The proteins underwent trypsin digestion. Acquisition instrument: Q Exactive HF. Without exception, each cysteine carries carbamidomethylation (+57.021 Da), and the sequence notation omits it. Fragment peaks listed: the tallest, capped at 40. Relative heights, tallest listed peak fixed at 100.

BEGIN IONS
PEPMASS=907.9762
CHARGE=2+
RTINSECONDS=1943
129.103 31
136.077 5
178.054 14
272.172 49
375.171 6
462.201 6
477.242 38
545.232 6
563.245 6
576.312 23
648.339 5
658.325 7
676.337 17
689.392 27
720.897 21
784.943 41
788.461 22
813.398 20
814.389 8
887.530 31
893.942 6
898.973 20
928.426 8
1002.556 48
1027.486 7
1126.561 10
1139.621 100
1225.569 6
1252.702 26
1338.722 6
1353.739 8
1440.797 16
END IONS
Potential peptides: no reliable match
Measured neutral mass: 1813.938 Da